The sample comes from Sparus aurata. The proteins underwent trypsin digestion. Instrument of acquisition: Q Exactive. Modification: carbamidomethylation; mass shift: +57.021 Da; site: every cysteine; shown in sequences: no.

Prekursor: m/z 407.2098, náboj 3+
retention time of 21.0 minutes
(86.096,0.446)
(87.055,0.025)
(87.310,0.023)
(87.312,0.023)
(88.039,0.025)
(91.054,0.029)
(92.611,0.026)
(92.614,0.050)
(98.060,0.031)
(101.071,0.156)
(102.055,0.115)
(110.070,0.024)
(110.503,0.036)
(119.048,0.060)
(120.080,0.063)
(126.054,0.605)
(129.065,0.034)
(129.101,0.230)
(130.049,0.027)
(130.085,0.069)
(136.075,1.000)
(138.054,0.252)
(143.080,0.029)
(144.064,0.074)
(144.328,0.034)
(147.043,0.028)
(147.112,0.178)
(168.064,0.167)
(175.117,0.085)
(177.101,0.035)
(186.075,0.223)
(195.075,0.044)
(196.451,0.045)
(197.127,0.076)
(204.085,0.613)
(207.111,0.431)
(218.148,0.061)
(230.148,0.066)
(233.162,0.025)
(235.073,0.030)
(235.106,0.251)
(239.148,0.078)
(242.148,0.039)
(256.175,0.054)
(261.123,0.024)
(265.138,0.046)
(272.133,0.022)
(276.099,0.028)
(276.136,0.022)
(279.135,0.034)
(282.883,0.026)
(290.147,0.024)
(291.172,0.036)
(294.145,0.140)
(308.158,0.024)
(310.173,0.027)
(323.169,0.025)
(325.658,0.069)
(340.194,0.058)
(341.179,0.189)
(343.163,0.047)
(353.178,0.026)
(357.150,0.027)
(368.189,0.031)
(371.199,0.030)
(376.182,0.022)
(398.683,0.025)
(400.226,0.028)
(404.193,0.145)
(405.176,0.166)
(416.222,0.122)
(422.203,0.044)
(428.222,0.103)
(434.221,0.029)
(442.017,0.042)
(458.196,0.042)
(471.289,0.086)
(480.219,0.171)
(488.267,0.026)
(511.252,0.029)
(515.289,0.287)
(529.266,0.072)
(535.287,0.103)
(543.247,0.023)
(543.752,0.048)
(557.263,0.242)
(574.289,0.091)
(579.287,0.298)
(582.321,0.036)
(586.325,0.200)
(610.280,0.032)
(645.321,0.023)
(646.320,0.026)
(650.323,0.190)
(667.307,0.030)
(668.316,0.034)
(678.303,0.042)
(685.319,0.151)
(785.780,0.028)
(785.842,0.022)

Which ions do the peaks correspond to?
y1 (147.112), y2 (294.145), y3 (422.203), y4 (535.287), b2 (256.175), b3 (371.199), b4 (428.222), b5 (557.263), b5++ (279.135), b6 (685.319), b6++ (343.163), y1-H2O (129.101), y1-NH3 (130.085), y2-CH4SO (230.148), y2-H2O (276.136), y3-H2O (404.193), y3-NH3 (405.176), y4-CH4SO (471.289), y5-NH3 (646.320), b2-NH3 (239.148), b2-NH3++ (120.080), b3-H2O++ (177.101), b6-H2O (667.307), a4 (400.226), a5 (529.266), RDGE internal (458.196), imm(L/I) (86.096), imm(D) (88.039), imm(Q) (101.071), imm(E) (102.055)

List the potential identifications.
VRDGEQIQM[Oxidation]K - confident

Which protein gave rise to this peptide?
Envoplakin a (evpla, A0A671YGU6), residues 1021 to 1030.

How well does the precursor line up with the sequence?
m/z (calc) = 407.2082; error = +4.0 ppm.

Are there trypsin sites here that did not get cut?
The missed-cleavage count is 1, with no cut after R2.

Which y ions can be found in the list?
y1, y2, y3 and y4.